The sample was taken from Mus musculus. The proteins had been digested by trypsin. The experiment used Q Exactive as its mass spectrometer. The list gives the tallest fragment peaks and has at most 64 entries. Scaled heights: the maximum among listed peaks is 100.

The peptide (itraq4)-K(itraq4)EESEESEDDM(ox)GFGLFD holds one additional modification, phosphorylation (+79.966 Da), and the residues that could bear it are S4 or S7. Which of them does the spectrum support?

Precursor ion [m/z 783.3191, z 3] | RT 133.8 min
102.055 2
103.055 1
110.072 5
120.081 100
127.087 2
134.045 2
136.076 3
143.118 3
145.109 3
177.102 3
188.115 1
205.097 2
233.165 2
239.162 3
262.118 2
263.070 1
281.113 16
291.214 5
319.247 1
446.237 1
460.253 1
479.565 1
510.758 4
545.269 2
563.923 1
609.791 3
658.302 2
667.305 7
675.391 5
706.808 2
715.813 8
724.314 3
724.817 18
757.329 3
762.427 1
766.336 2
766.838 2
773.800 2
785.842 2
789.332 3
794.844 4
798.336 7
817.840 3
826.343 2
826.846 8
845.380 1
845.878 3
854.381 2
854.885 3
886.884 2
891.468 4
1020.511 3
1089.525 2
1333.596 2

It is S7, and not S4, that fits b6(2+) at 510.758, b5 at 891.468 and b6 at 1020.511. Site = S7; peptide = (itraq4)-K(itraq4)EESEES(ph)EDDM(ox)GFGLFD.

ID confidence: 99%
What each peak is:
- imm E, 102.055
- imm F, 120.081
- y1, 134.045
- whole tag, 145.109
- int. GF-CO, 177.102
- int. GF, 205.097
- int. GFG, 262.118
- int. DM(ox), 263.070
- y2, 281.113
- b5(2+), 446.237
- b6(2+), 510.758
- b7-H3PO4(2+), 545.269
- b8-H3PO4(2+), 609.791
- b9-H3PO4(2+), 667.305
- b3, 675.391
- b10-H3PO4(2+), 724.817
- b4, 762.427
- b10(2+), 773.800
- b11-H3PO4(2+), 798.336
- b12-H3PO4(2+), 826.846
- b5, 891.468
- b6, 1020.511
- b7-H3PO4, 1089.525
- b9-H3PO4, 1333.596